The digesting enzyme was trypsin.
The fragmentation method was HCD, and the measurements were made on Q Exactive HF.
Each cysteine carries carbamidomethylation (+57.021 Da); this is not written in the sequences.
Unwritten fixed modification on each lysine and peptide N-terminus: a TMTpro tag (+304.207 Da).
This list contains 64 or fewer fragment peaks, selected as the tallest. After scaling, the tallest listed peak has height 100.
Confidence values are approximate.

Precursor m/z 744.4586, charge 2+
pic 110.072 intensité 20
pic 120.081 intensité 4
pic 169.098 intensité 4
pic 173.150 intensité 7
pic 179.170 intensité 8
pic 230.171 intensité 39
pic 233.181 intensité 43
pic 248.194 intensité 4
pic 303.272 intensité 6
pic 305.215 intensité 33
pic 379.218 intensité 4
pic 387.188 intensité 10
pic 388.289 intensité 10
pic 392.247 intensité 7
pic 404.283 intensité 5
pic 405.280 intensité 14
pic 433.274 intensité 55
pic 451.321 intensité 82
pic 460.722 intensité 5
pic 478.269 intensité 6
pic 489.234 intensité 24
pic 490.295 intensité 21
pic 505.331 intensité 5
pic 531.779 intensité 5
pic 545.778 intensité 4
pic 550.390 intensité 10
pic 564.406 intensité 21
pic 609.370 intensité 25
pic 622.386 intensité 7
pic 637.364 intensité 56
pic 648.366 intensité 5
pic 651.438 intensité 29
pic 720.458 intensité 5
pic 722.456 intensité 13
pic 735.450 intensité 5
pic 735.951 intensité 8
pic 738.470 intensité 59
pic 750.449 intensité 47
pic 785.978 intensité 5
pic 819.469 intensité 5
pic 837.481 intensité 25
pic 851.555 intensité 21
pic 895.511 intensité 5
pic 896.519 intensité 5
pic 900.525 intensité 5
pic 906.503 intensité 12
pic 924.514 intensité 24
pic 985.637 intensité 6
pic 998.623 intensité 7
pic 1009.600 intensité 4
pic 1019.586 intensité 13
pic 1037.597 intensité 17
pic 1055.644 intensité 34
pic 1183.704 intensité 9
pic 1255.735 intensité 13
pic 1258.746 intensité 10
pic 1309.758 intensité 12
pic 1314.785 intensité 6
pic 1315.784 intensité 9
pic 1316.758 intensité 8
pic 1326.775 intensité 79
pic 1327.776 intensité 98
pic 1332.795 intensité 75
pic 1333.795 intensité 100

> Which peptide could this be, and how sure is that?
QGFISSLK
Confidence in the match: secure, 99%

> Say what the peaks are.
451.321 y1
738.470 y4
637.364 b3
433.274 b1
750.449 b4
1055.644 y7
305.215 cleaved tag
651.438 y3
609.370 a3
837.481 b5
924.514 b6
490.295 b2
564.406 y2
851.555 y5
1037.597 b7
405.280 a1
722.456 a4
1019.586 b7-H2O
906.503 b6-H2O
735.951 precursor-NH3++
998.623 y6
735.450 precursor-H2O++
819.469 b5-H2O
896.519 a6
720.458 y4-H2O
120.081 imm F
1009.600 a7

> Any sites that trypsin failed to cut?
No, none.

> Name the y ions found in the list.
y1, y2, y3, y4, y5, y6 and y7.

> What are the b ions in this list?
b1, b2, b3, b4, b5, b6 and b7.

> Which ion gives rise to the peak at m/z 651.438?
The ion y3 accounts for m/z 651.438: the last 3 residues (SLK), charge 1+.